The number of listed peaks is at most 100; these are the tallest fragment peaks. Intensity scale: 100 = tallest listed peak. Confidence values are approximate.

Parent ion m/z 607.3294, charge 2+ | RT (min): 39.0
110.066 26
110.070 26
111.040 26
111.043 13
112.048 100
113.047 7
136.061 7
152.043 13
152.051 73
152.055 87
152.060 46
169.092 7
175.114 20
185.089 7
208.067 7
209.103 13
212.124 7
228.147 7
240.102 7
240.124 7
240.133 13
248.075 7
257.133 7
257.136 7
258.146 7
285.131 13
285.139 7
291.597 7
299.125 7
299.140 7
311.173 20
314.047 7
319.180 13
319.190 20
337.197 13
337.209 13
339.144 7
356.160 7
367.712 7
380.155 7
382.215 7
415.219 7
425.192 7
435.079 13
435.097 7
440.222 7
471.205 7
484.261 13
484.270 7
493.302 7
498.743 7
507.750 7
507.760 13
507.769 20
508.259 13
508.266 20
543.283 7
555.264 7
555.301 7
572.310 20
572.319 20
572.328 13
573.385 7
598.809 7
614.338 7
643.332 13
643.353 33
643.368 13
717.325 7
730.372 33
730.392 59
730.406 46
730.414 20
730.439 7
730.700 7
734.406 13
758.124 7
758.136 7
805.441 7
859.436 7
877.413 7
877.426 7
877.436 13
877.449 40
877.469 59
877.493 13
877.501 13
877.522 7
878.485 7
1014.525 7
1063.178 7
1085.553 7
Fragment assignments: y5 at 572.319 | y6 at 643.353 | y7 at 730.392 | y8 at 877.449 | y9 at 1014.525 | y9++ at 507.760 | y10 at 1085.553 | y10++ at 543.283 | b3 at 337.197 | b4 at 484.270 | y5-NH3 at 555.301 | y8-H2O at 859.436 | b3-H2O at 319.190 | p-NH3++ at 598.809 | imm(H) at 110.070 | y9++ M+1 at 508.259
Call: KAHFSAPSNVR
Confidence: near certain
Alternative assignments: none
Modifications: none; Formula: C53H84N18O15; Error: +6.5 ppm; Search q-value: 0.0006; Protein: Uncharacterized protein (CHLRE_01g040000v5, A8HMG7); Location: 16-26; Protein's organism: Chlamydomonas reinhardtii; Observed mass: 1212.644 Da; Order not shown by the fragments: P7-R11

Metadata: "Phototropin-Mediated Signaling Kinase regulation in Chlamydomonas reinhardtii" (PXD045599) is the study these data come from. The sample was sourced from Chlamydomonas reinhardtii. Proteins were cut into peptides with trypsin. Instrument used: TripleTOF 5600.